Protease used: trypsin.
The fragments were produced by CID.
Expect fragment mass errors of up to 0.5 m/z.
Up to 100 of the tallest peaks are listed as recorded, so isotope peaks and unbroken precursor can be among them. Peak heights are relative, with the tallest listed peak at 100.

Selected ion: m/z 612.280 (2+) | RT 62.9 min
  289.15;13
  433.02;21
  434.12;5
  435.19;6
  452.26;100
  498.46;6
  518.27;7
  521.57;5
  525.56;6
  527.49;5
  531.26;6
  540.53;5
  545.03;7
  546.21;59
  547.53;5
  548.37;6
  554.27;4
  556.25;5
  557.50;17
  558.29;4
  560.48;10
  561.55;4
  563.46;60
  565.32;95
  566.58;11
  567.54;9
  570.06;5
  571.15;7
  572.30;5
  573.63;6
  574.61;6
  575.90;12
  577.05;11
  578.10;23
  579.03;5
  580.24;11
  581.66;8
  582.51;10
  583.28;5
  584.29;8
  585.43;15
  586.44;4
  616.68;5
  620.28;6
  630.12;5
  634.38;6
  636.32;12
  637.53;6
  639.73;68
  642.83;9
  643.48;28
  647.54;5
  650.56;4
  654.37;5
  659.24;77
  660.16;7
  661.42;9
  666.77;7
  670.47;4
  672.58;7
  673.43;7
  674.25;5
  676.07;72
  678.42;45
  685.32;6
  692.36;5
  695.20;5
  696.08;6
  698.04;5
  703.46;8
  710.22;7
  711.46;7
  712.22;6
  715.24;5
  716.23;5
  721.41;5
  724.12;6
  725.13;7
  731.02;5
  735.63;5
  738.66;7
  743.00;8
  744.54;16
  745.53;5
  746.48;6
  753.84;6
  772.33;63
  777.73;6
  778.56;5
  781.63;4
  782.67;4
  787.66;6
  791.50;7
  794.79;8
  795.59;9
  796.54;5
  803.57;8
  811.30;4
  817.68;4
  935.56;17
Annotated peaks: y3 433.02, y4 546.21, b5 563.46, y5 661.42, b6 678.42, b7 791.50
Putative peptide: QFSAEDLEER
Match confidence: 90%
PTMs: none
Elemental formula: C51H78N14O21
Bonds covered: 3 of 9
Observed mass: 1222.545 Da
Residues the ladder does not order: Q1-E5, E8-R10